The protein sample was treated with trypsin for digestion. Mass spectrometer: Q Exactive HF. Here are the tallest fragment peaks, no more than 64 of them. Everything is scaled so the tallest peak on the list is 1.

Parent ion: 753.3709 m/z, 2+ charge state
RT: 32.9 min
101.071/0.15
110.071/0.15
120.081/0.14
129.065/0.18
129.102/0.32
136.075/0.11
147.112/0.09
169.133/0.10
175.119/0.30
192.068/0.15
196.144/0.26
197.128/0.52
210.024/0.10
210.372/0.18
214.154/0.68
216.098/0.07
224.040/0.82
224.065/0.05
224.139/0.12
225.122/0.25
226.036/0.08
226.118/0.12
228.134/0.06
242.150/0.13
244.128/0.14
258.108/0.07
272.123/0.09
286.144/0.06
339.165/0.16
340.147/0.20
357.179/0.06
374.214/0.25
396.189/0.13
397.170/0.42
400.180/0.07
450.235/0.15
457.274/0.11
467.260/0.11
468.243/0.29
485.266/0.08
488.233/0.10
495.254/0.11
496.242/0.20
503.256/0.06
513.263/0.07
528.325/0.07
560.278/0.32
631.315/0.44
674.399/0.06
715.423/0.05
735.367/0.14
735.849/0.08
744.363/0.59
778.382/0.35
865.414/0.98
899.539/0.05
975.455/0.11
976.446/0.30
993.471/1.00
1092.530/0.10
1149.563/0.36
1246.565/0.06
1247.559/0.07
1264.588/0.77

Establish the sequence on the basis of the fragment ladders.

The precursor at m/z 753.3709, charge 2+, has a neutral mass of 1504.727 Da.

Starting from water plus a proton (19.018), the y series reads from the C-terminus:
y1 175.119: +156.101 = R
y3 374.214: +199.095 = a gap consistent with A + Q
y4 503.256: +129.042 = E
y5 560.278: +57.022 = G
y6 631.315: +71.037 = A
y7 778.382: +147.067 = F
y8 865.414: +87.032 = S
y9 993.471: +128.057 = Q
y10 1092.530: +99.059 = V
y11 1149.563: +57.033 = G
y12 1264.588: +115.025 = D
Intact peptide (MH+) less the final y ion: 241.15 = a gap consistent with L/I + Q

b-ion series, N-terminus onward, starting at 1.007 (a proton):
b2 242.150: +241.143 = a gap consistent with L/I + Q
b3 357.179: +115.029 = D
b? 513.263: +156.084 = a gap consistent with R, or G + V

Sequence with mass gaps: (241.143 Da)DGVQSFAGE(199.095 Da)R.

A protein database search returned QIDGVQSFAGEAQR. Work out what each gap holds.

The gap of 241.143 is QI, calculated 241.143.
The gap of 199.095 is AQ, calculated 199.096.
The whole peptide comes to 1504.727 Da, against 1504.727 measured.

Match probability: 0.99
Assignments: 101.071 (a1); 120.081 (Imm-F); 129.065 (internal AG); 175.119 (y1); 214.154 (a2); 216.098 (internal QS); 224.139 (b2-H2O); 225.122 (b2-NH3); 228.134 (internal VQ); 242.150 (b2); 258.108 (internal AGE); 272.123 (internal DGV); 339.165 (b3-H2O); 340.147 (b3-NH3); 357.179 (b3); 374.214 (y3); 396.189 (b4-H2O); 397.170 (b4-NH3); 400.180 (internal DGVQ); 488.233 (y9-H2O²⁺); 495.254 (b5-H2O); 496.242 (b5-NH3); 503.256 (y4); 513.263 (b5); 560.278 (y5); 631.315 (y6); 744.363 (prec-H2O²⁺); 778.382 (y7); 865.414 (y8); 975.455 (y9-H2O); 976.446 (y9-NH3); 993.471 (y9); 1092.530 (y10); 1149.563 (y11); 1247.559 (y12-NH3); 1264.588 (y12)